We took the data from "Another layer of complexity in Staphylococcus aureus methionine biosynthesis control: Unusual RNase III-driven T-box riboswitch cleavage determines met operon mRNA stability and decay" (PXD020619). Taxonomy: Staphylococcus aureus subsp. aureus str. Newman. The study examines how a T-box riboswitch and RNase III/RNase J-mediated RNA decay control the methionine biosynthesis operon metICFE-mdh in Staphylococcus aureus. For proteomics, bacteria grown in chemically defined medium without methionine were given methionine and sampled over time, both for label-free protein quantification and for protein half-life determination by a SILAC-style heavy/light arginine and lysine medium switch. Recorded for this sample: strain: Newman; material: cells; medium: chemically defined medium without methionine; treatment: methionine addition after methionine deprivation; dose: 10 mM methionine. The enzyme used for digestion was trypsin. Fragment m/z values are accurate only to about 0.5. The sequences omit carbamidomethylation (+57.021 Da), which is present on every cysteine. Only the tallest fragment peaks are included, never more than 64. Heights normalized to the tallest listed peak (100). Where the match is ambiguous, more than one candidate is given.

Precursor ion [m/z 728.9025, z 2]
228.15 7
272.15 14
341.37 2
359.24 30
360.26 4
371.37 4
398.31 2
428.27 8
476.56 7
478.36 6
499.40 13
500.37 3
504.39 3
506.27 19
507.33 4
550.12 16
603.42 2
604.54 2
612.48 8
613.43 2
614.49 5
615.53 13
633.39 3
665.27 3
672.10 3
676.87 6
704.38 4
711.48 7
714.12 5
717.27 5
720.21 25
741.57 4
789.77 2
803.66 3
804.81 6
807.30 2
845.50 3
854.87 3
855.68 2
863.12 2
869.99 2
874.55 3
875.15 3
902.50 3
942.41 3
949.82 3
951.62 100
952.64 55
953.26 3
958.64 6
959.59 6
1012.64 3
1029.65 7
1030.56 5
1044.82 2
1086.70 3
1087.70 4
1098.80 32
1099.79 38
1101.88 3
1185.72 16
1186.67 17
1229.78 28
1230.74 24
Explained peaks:
228.15: b2
272.15: y2
341.37: b3-H2O
359.24: b3
360.26: b3 isotope
371.37: y3
428.27: y4
476.56: y9 2+
478.36: a4
499.40: y5
500.37: y5 isotope
506.27: b4
507.33: b4 isotope
550.12: y10 2+
603.42: b5
612.48: y6
613.43: y6 isotope
615.53: y11 2+
672.10: y12 2+
720.21: precursor-H2O 2+
741.57: y7
845.50: b7
951.62: y9
952.64: y9 isotope
958.64: b8
1012.64: b9-NH3
1029.65: b9
1030.56: b9 isotope
1086.70: b10
1098.80: y10
1185.72: b11
1229.78: y11
1230.74: y11 isotope
Suggested sequence: NIMFPLEIAGVPR (prob. 0.99)
Molecular formula: C67H109N17O17S
Calculated monoisotopic mass: 1455.7908 Da
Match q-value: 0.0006
Protein match: Methionine import ATP-binding protein MetN 2 (metN2, Q99VG8)
Order taken from the database: P12-R13